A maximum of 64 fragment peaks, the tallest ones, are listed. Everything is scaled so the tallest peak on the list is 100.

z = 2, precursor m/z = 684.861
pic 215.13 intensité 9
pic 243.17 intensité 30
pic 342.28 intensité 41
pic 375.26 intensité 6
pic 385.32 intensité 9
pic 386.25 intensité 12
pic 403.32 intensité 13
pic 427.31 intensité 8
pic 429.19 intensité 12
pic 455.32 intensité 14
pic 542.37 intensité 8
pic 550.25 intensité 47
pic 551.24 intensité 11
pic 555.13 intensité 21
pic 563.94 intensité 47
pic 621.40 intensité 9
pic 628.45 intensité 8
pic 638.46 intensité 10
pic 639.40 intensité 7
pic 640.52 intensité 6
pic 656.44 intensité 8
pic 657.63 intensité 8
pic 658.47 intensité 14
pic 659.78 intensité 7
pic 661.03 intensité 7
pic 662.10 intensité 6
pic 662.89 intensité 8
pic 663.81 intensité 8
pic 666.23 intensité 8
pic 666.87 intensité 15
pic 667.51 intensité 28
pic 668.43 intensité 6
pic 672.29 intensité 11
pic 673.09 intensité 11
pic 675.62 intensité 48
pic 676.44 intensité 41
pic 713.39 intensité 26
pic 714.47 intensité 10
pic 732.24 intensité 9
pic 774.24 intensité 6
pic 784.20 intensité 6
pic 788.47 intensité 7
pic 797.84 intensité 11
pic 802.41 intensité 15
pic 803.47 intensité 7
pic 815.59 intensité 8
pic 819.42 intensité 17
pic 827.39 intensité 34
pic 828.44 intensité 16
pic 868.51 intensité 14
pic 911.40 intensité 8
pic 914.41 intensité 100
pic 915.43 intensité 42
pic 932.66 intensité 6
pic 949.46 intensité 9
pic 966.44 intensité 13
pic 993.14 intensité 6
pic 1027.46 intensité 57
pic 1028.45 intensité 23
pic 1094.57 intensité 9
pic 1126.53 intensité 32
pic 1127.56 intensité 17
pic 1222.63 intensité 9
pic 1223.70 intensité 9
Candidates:
* LEVLSNYFQQK	99%
PTMs: none | Calculated mass: 1367.7085 Da | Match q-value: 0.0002 | Precursor neutral mass: 1367.707 Da | Stretches of unproven order: L1-E2
Matched peaks:
  914.41 y7
  1027.46 y8
  675.62 p-H2O++
  550.25 y4
  563.94 y9++
  915.43 y7 iso1
  342.28 b3
  827.39 y6
  1126.53 y9
  243.17 b2
  713.39 y5
  1028.45 y8 iso1
  1127.56 y9 iso1
  819.42 b7
  828.44 y6 iso1
  802.41 b7-NH3
  455.32 b4
  966.44 b8
  403.32 y3
  386.25 y3-NH3
  551.24 y4 iso1
  714.47 y5 iso1
  215.13 a2
  1222.63 b10
  1094.57 b9
  949.46 b8-NH3
  427.31 a4
  542.37 b5
  656.44 b6
  803.47 b7-NH3 iso1

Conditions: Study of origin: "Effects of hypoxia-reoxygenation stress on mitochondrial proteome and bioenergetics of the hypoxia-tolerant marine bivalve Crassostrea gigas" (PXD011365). The sample is from Magallana gigas. Sample details: material: gill mitochondria; extract: phosphoprotein-enriched mitochondrial proteins. Proteolytic enzyme: trypsin. Expect fragment mass errors of up to 0.5 m/z.